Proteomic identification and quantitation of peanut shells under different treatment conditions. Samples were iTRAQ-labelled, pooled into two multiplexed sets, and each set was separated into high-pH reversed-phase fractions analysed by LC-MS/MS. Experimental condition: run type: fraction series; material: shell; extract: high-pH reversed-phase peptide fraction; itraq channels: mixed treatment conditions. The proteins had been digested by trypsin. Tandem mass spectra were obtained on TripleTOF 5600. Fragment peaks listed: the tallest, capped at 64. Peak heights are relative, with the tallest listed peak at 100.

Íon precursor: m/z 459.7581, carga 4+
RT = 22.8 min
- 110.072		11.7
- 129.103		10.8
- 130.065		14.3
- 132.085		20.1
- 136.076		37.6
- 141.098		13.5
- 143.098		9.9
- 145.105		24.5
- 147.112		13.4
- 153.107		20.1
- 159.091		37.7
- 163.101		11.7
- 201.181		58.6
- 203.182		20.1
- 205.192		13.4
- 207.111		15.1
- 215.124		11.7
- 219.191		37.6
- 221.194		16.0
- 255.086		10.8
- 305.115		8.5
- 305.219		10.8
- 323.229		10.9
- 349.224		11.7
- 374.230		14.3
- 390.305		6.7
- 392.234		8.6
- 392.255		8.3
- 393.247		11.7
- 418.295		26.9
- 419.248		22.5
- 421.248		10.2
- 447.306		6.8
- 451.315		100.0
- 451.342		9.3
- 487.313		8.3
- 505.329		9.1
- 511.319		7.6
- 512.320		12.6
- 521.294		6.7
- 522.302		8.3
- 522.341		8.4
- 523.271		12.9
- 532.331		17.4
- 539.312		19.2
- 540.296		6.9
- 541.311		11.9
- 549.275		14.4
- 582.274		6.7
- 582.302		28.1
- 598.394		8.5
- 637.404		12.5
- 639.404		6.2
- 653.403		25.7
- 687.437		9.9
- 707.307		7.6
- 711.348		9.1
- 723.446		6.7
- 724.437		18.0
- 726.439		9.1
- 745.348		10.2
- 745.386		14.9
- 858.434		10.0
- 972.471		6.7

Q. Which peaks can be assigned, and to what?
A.
451.315,y_1
637.404,y_2
582.302,b_5
745.348,b_6
858.434,b_7
972.471,b_8
136.076,imm. Y
159.091,imm. W

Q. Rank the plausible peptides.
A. NVRPDYLNNIWK(itraq8), probability 99%

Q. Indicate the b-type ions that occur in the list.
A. b5, b6, b7 and b8.

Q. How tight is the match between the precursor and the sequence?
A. The error is +2.0 ppm relative to the theoretical m/z of 459.7572.

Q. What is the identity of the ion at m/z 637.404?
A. The peak at m/z 637.404 is y_2: the last 2 residues (WK), charge 1+.